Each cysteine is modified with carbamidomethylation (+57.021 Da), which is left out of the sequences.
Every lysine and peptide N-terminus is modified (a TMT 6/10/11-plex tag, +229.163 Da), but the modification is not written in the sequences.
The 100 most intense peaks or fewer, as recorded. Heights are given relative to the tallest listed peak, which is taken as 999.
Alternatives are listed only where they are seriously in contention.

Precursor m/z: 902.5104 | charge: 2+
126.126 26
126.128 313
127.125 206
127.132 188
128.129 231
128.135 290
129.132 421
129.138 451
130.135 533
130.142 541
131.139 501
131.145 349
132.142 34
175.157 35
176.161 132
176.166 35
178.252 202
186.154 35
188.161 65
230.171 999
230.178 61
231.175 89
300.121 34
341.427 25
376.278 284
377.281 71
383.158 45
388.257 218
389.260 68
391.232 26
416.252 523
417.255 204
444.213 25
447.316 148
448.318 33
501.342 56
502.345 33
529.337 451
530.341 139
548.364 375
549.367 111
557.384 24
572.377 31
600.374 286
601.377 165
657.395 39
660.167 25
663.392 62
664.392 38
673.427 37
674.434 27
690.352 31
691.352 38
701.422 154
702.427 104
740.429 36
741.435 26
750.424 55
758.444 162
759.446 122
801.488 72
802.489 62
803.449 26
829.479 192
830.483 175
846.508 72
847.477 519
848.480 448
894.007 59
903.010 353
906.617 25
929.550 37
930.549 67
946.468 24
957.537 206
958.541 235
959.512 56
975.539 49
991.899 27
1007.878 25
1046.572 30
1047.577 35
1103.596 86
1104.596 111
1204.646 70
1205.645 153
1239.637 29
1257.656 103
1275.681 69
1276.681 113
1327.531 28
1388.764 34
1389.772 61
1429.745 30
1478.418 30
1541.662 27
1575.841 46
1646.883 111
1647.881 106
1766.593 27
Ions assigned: 376.278 -> y1 +K, 447.316 -> y2 +A, 548.364 -> y3 +T, 663.392 -> y4 +D, 750.424 -> y5 +S, 847.477 -> y6 +P, 975.539 -> y7 +Q, 1046.572 -> y8 +A, 1103.596 -> y9 +G, 1204.646 -> y10 +T, 1275.681 -> y11 +A, 1388.764 -> y12 +L, 416.252 -> b1 +W, 529.337 -> b2 +L, 600.374 -> b3 +A, 701.422 -> b4 +T, 758.444 -> b5 +G, 829.479 -> b6 +A, 957.537 -> b7 +Q, 740.429 -> b5-H2O, 1239.637 -> b10-NH3, 388.257 -> a1, 501.342 -> a2, 572.377 -> a3, 673.427 -> a4, 801.488 -> a6, 929.550 -> a7, 300.121 -> int. PSD, 230.171 -> tag ion, 126.126 -> reporter, 126.128 -> reporter, 127.125 -> reporter, 127.132 -> reporter, 128.129 -> reporter, 128.135 -> reporter, 129.132 -> reporter, 129.138 -> reporter, 130.135 -> reporter, 130.142 -> reporter, 131.139 -> reporter, 131.145 -> reporter, 132.142 -> reporter iso1, 231.175 -> tag ion iso1, 377.281 -> y1 iso1, 389.260 -> a1 iso1, 417.255 -> b1 iso1, 448.318 -> y2 iso1, 502.345 -> a2 iso1, 530.341 -> b2 iso1, 549.367 -> y3 iso1, 601.377 -> b3 iso1, 664.392 -> y4 iso1, 674.434 -> a4 iso1, 702.427 -> b4 iso1, 741.435 -> b5-H2O iso1, 759.446 -> b5 iso1, 802.489 -> a6 iso1, 830.483 -> b6 iso1, 848.480 -> y6 iso1, 958.541 -> b7 iso1, 1047.577 -> y8 iso1, 1104.596 -> y9 iso1
Peptide: WLATGAQPSDTAK
Reliability: 99%
Other possibilities: none found
Modified residues: only the fixed ones
Precursor error: +7.2 ppm
Explained intensity: 83%
Protein's organism: Desulfitobacterium hafniense
Precursor neutral mass: 1803.006 Da
Order not shown by the fragments: none

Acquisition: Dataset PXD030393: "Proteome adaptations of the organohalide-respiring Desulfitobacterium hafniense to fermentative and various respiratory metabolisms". Sample organism: Desulfitobacterium hafniense DCB-2. Sample details: strain: DCB-2; material: cells; extract: OFF-Gel peptide fraction; fraction: 08. The proteins had been digested by trypsin. Mass spectrometer Orbitrap Fusion Lumos, fragmentation HCD.